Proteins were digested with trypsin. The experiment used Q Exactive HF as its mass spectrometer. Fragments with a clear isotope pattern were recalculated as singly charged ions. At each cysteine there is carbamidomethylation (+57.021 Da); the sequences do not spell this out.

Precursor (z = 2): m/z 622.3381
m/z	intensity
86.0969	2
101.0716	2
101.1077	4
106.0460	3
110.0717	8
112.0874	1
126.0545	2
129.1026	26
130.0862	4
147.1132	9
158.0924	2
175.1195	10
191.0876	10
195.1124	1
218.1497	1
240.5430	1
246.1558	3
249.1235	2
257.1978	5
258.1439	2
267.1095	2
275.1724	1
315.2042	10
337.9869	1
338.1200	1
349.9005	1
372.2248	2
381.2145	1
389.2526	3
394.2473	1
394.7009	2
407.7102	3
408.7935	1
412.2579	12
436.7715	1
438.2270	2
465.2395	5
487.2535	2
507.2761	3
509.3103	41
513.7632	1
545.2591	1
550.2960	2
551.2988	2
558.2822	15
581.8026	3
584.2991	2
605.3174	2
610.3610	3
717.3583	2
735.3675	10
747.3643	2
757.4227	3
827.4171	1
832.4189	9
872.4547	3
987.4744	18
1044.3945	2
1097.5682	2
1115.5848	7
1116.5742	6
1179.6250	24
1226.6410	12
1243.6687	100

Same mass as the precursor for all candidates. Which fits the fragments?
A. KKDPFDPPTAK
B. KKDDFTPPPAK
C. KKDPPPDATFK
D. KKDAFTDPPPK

KKDDFTPPPAK (B).

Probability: 0.99
Interpreted peaks:
  1243.6687 precursor
  509.3103 y5
  129.1026 y1-H2O
  987.4744 y9
  558.2822 y10^2
  412.2579 y4
  315.2042 y3
  735.3675 b6
  832.4189 b7
  147.1132 y1
  1115.5848 y10
  465.2395 b8^2
  257.1978 b2
  101.1077 a1
  130.0862 y1-NH3
  872.4547 y8
  757.4227 y7
  407.7102 b7-H2O^2
  610.3610 y6
  249.1235 internal FT
  1097.5682 b10
  487.2535 b4
  717.3583 b6-H2O
  372.2248 b3
  513.7632 b9^2
  394.2473 y4-H2O
  195.1124 internal PP
  218.1497 y2